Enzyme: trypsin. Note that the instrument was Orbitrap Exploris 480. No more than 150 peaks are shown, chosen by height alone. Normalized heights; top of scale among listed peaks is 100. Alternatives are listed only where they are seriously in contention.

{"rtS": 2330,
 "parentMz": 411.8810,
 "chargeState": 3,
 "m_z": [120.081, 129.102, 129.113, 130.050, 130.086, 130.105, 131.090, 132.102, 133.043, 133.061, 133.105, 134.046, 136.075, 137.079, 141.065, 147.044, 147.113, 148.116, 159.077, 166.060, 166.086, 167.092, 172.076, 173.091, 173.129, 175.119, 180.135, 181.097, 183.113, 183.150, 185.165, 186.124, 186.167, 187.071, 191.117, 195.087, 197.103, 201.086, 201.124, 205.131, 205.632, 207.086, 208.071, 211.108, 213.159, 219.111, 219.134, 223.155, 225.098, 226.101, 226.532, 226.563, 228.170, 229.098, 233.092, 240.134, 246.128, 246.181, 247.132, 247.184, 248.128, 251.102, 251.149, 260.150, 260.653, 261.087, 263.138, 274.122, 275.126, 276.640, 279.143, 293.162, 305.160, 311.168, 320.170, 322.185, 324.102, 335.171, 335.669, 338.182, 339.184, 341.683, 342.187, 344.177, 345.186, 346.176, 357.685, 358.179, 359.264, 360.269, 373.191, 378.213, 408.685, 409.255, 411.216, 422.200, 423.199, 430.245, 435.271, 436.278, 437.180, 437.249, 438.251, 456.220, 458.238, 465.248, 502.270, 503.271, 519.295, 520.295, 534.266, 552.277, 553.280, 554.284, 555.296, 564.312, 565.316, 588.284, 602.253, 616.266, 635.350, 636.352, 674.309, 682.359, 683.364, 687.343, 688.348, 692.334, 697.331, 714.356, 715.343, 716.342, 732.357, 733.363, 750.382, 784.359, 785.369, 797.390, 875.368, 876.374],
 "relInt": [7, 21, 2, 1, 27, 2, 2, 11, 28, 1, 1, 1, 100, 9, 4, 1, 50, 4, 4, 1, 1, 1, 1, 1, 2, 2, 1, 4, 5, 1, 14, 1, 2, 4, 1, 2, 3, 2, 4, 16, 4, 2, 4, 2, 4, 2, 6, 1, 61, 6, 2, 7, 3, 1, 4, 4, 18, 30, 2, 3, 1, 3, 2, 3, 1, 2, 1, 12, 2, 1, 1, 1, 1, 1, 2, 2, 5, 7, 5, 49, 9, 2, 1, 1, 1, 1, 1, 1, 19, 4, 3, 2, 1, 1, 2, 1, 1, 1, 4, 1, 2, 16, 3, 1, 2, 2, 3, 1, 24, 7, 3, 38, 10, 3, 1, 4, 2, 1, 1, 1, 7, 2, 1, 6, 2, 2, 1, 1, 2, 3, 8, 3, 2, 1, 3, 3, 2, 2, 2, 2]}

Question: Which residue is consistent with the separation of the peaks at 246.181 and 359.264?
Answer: The observed gap, 113.083, agrees with the residue mass of leucine or isoleucine (L/I), 113.084.

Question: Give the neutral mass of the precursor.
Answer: The neutral mass is 1232.621 Da, from (m/z − 1.00728) × 3.

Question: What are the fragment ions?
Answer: 129.102 (y1-H2O), 130.086 (y1-NH3), 131.090 (y1-NH3 M+1), 133.043 (C(cam) immonium), 134.046 (C(cam) immonium M+1), 136.075 (Y immonium), 137.079 (Y immonium M+1), 147.113 (y1), 148.116 (y1 M+1), 180.135 (y3++), 185.165 (IV-CO internal), 186.167 (IV-CO internal M+1), 197.103 (a2), 207.086 (b2-H2O), 213.159 (IV internal), 223.155 (HI-CO internal), 225.098 (b2), 226.101 (b2 M+1), 228.170 (y2-H2O), 246.128 (C(+57.02)I-CO internal), 246.181 (y2), 247.132 (C(+57.02)I-CO internal M+1), 247.184 (y2 M+1), 251.149 (HI internal), 260.150 (y4++), 260.653 (y4++ M+1), 274.122 (C(+57.02)I internal), 275.126 (C(+57.02)I internal M+1), 276.640 (b5++), 320.170 (b3-H2O), 324.102 (YC(+57.02) internal), 338.182 (b3), 339.184 (b3 M+1), 341.683 (y5++), 342.187 (y5++ M+1), 358.179 (b6++), 359.264 (y3), 360.269 (y3 M+1), 373.191 (C(+57.02)IV internal), 409.255 (a4), 437.249 (b4), 438.251 (b4 M+1), 465.248 (HIVD internal), 502.270 (y4-NH3), 503.271 (y4-NH3 M+1), 519.295 (y4), 520.295 (y4 M+1), 534.266 (b5-H2O), 552.277 (b5), 553.280 (b5 M+1), 554.284 (b5 M+2), 682.359 (y5), 683.364 (y5 M+1), 687.343 (a6), 688.348 (a6 M+1), 697.331 (b6-H2O), 715.343 (b6), 716.342 (b6 M+1), 797.390 (y6), 875.368 (b7), 876.374 (b7 M+1)

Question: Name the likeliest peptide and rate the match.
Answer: SHIVDYC(+57.02)IVK
Match probability: 99%
Alternatives: n/a
Further peaks fit a co-eluting peptide: ADAELFR (2+, m/z 411.21): 175.119 (y1), 187.071 (b2), 322.185 (y2), 435.271 (y3), 564.312 (y4), 635.350 (y5), 750.382 (y6)